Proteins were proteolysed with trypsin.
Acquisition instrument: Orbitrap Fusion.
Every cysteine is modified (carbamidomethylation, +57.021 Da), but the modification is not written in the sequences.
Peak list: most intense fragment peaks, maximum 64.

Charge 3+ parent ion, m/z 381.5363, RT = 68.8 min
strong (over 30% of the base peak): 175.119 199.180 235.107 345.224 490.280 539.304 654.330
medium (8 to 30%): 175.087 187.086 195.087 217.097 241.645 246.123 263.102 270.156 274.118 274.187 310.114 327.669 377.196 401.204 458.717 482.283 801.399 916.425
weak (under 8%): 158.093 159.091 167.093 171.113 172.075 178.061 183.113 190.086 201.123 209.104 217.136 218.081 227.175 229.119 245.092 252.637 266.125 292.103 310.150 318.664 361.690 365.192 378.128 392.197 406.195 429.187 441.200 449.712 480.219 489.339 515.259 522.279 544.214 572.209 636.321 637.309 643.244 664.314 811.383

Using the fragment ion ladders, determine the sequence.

The precursor m/z of 381.5363 at charge 3+ translates to a neutral mass of 1141.587 Da.

y ions, from the C-terminus, starting at water plus a proton (19.018):
y1 175.119: +156.101 = R
y2 274.187: +99.068 = V
y3 345.224: +71.037 = A
y4 482.283: +137.059 = H
y5 539.304: +57.021 = G
y6 654.330: +115.026 = D
y7 801.399: +147.069 = F
y8 916.425: +115.026 = D
Subtracting the last y ion from MH+: 226.17 = perhaps L/I + L/I

Combined: (226.17 Da)DFDGHAVR. These steps give only the mass of each gap.

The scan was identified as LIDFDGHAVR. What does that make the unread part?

226.17: LI, 226.168 by calculation
Calculated mass 1141.588 Da; observed 1141.587 Da.

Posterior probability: 0.99
What each peak is: y1 at 175.119, y2 at 274.187, y3 at 345.224, y4 at 482.283, y4^2 at 241.645, y5 at 539.304, y5^2 at 270.156, y6 at 654.330, y6^2 at 327.669, y7 at 801.399, y7^2 at 401.204, y8 at 916.425, y8^2 at 458.717, y9^2 at 515.259, b2 at 227.175, y1-NH3 at 158.093, y5-NH3 at 522.279, y6-H2O at 636.321, y6-NH3 at 637.309, y6-H2O^2 at 318.664, y7-H2O^2 at 392.197, y8-H2O^2 at 449.712, a2 at 199.180, int(GH-CO) at 167.093, int(AV) at 171.113, int(GH) at 195.087, int(ID-CO) at 201.123, int(HA) at 209.104, int(ID) at 229.119, int(DF-CO) at 235.107, int(DF) at 263.102, int(GHA) at 266.125, int(DGH) at 310.114, int(GHAV) at 365.192, int(DFD) at 378.128